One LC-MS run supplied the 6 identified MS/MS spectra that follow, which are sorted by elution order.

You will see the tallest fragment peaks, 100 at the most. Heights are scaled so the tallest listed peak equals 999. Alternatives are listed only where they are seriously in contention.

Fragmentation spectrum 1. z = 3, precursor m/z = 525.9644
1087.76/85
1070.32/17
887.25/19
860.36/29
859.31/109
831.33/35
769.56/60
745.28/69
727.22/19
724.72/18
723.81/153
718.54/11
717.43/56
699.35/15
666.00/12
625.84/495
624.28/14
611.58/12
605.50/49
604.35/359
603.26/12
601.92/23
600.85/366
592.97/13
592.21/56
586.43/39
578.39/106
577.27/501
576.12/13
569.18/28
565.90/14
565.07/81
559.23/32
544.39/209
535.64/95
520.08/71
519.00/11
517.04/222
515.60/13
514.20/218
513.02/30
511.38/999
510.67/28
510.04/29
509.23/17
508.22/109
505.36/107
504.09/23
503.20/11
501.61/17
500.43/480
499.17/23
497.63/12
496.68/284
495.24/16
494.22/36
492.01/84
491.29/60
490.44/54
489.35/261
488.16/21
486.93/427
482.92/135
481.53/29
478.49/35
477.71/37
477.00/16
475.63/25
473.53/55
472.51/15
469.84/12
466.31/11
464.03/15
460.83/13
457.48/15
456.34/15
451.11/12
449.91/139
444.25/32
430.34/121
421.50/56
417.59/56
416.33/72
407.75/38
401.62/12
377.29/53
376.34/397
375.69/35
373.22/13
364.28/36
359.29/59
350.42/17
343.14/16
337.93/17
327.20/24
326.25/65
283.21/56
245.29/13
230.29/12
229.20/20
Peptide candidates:
1) [+229.1629]-DSGWSPLDIK[+229.1629], probability 95%
Peaks accounted for: y1 at 376.34; y3 at 604.35; y4 at 717.43; y5++ at 407.75; y7 at 1087.76; b6 at 859.31; b6++ at 430.34; b7++ at 486.93; b9++ at 600.85; y3-H2O at 586.43; y2 or b3 at 489.35; y7-H2O++ or b8-H2O++ at 535.64; y7++ or b8++ at 544.39; y1 isotope at 377.29; y3 isotope at 605.50; y4 isotope at 718.54; b6 isotope at 860.36

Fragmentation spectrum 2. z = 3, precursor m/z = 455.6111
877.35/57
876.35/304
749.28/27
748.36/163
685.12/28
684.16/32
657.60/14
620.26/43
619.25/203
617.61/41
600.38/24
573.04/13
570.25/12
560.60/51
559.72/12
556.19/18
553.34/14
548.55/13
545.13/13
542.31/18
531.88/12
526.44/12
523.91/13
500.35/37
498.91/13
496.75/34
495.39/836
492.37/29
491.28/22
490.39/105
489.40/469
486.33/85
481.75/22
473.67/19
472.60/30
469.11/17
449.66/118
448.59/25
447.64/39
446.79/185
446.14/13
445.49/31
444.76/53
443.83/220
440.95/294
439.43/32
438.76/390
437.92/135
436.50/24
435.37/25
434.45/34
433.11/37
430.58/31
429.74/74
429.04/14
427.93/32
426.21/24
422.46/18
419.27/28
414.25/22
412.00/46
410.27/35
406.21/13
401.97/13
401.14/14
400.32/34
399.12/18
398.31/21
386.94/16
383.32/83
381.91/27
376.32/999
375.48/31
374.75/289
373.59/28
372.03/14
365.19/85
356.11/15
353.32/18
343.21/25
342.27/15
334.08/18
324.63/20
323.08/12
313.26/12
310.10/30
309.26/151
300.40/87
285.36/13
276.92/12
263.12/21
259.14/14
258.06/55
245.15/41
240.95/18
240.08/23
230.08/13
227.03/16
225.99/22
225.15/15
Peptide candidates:
1) [+229.1629]-LFEEQLK[+229.1629], probability 99%
Peaks accounted for: y1 at 376.32; y2 at 489.40; y3++ at 309.26; b1 at 343.21; b3 at 619.25; b4 at 748.36; b4++ at 374.75; b5 at 876.35; b6++ at 495.39; b6-H2O++ at 486.33; p-H2O+++ at 449.66; b3 isotope at 620.26; b4 isotope at 749.28; b5 isotope at 877.35

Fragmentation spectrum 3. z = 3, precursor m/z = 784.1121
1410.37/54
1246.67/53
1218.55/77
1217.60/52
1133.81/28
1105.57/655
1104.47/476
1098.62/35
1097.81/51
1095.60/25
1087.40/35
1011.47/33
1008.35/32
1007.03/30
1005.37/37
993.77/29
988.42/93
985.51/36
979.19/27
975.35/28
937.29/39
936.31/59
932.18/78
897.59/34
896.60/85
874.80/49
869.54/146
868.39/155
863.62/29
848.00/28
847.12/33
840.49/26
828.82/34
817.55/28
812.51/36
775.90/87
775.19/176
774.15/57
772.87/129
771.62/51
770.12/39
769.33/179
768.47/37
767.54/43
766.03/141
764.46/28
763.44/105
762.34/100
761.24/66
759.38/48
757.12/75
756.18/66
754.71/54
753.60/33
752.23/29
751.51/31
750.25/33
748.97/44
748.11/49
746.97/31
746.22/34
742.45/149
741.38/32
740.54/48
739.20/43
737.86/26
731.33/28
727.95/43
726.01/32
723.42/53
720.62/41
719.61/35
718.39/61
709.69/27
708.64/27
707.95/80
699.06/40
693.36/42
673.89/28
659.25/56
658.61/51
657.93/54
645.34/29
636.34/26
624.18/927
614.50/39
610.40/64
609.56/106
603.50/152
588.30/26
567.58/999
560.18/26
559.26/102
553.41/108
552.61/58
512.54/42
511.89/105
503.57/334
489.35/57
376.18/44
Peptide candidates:
1) [+229.1629]-TVEVPIHQLPASMDNLK[+229.1629], probability 99%
Peaks accounted for: y1 at 376.18; y2 at 489.35; y3 at 603.50; y4 at 718.39; y8 at 1104.47; y9 at 1217.60; y9++ at 609.56; y14++ at 896.60; b3 at 559.26; b6 at 868.39; b7 at 1005.37; b7++ at 503.57; b8++ at 567.58; b9 at 1246.67; b9++ at 624.18; b3 isotope at 560.18

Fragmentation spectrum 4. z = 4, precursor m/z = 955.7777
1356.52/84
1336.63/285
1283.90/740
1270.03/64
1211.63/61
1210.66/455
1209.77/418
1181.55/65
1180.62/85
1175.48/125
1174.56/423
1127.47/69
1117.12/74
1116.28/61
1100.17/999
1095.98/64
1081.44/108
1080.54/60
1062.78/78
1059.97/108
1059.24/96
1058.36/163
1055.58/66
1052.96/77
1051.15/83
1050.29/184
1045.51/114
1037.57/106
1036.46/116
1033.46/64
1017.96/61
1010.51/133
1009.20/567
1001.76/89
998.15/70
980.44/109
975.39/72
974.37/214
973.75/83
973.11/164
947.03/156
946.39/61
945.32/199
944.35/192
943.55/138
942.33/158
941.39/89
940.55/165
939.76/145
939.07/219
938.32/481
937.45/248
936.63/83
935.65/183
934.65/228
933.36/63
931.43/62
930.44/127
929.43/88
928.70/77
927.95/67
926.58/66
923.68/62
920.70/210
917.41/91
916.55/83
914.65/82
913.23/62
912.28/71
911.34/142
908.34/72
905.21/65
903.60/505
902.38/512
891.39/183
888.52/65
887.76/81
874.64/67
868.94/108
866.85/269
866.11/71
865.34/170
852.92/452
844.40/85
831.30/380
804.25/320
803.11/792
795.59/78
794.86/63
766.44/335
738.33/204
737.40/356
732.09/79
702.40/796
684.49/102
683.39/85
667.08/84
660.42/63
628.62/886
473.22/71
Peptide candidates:
1) [+229.1629]-AAQHQANQAAVAAQAAAAAATVMAFPPGALHPLPK[+229.1629], probability 99%
Peaks accounted for: y2 at 473.22; y4 at 683.39; y10++ at 628.62; y13++ at 803.11; y17++ at 974.37; y19++ at 1045.51; y20++ at 1080.54; y21++ at 1116.28; y22++ at 1180.62; y26++ at 1336.63; y26+++ at 891.39; b11++ at 660.42; b14++ at 795.59; b15++ at 831.30; b17++ at 902.38; b18++ at 937.45; b19++ at 973.11; b23++ at 1174.56; b24++ at 1209.77; y6-NH3 at 916.55; y12++ or a5 at 737.40

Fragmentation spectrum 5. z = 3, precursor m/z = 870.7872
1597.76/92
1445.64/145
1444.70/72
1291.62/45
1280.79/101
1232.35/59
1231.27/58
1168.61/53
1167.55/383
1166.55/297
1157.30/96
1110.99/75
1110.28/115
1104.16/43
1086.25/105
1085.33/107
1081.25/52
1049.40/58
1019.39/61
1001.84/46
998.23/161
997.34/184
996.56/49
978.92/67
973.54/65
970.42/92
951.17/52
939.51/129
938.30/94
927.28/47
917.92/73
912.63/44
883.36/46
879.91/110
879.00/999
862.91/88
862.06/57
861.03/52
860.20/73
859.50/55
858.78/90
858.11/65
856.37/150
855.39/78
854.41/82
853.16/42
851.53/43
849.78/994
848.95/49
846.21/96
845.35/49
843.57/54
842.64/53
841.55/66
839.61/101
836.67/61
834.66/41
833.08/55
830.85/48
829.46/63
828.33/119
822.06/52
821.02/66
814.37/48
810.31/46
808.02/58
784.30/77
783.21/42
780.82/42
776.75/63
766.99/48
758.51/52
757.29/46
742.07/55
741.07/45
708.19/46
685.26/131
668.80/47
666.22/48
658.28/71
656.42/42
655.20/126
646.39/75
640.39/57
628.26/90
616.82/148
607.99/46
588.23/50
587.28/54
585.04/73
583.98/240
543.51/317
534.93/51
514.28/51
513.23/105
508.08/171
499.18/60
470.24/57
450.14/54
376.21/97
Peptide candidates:
1) [+229.1629]-EM[+15.9949]LGDFM[+15.9949]FVIPALQVAHFQR, probability 90%
Peaks accounted for: y3 at 450.14; y4 at 587.28; y6 at 757.29; y10 at 1166.55; y10++ at 583.98; y17++ at 996.56; b6 at 938.30; b7 at 1085.33; b7++ at 543.51; b8 at 1232.35; b8++ at 616.82; b10 at 1444.70; b13-H2O++ at 854.41

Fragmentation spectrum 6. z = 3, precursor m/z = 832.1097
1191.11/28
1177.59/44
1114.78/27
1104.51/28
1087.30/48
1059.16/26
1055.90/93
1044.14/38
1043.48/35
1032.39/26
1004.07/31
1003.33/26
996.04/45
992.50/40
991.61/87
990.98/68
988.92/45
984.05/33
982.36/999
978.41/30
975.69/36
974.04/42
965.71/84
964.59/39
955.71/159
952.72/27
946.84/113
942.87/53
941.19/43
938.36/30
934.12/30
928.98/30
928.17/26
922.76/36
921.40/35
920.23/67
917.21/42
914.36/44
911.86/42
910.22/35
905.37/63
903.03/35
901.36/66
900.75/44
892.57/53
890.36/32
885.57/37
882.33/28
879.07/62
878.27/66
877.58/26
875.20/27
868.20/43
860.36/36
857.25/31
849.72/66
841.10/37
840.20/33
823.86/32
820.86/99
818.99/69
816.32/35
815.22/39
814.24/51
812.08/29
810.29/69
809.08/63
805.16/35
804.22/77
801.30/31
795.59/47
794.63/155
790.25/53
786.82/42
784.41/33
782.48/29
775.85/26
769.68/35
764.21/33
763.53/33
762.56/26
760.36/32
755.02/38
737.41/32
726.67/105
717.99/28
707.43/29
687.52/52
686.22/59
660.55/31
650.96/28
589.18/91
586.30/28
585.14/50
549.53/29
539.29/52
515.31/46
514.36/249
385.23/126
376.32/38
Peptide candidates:
1) [+229.1629]-M[+15.9949]LTPFELVQFDIETAEPLR, probability 90%
Peaks accounted for: y3 at 385.23; y4 at 514.36; y9 at 1043.48; b6 at 964.59; b8++ at 589.18; b10++ at 726.67; b14++ at 955.71; b16++ at 1055.90; b15-H2O++ at 982.36; y4 isotope at 515.31

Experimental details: Source organism: Mus musculus. The sample: material: liver; strain: Collaborative Cross inbred strains (mixed); mixed: 10 Collaborative Cross mice of both sexes plus pooled reference channel. Digestion enzyme: trypsin. MS/MS on Orbitrap Fusion Lumos, fragmentation by CID. Fragment m/z values are accurate only to about 0.5.